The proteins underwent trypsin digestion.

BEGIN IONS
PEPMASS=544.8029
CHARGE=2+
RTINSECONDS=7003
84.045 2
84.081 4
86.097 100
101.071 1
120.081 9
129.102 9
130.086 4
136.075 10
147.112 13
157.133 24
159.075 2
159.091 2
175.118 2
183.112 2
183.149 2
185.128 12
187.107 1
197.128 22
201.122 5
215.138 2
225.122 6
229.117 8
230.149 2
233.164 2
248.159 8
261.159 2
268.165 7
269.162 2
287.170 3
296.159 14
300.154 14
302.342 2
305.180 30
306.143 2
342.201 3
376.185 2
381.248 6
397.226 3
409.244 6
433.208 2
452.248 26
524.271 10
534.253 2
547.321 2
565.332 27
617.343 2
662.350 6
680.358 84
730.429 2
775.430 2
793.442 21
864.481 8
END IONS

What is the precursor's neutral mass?
1087.591 Da, obtained as 2 × (m/z − 1.00728).

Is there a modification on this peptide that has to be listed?
Yes. Present: cyclisation to pyroglutamate on the N-terminus.

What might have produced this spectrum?
[Gln->pyro-Glu]-QLALDLFGTK
Est. probability: 0.99
Could also be: -

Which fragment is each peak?
147.112	y(1)
248.159	y(2)
305.180	y(3)
452.248	y(4)
565.332	y(5)
680.358	y(6)
793.442	y(7)
397.226	y(7)++
864.481	y(8)
225.122	b(2)
296.159	b(3)
409.244	b(4)
524.271	b(5)
129.102	y(1)-H2O
130.086	y(1)-NH3
230.149	y(2)-H2O
287.170	y(3)-H2O
547.321	y(5)-H2O
662.350	y(6)-H2O
775.430	y(7)-H2O
84.045	a(1)
197.128	a(2)
268.165	a(3)
381.248	a(4)
157.133	int LA-CO
159.075	int GT
185.128	int LA
201.122	int LD-CO
229.117	int LD
233.164	int LF-CO
261.159	int LF
300.154	int ALD
306.143	int FGT
342.201	int LDL
376.185	int DLF
433.208	int DLFG
84.081	imm K-NH3
86.097	imm L/I
101.071	imm Q
120.081	imm F

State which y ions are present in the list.
y1, y2, y3, y4, y5, y6, y7 and y8.

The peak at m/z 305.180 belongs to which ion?
The ion y(3) accounts for m/z 305.180: the last 3 residues (GTK), charge 1+.

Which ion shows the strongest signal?
The ion observed at m/z 86.097 is imm L/I. It represents the immonium ion of leucine or isoleucine.

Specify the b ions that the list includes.
b2, b3, b4 and b5.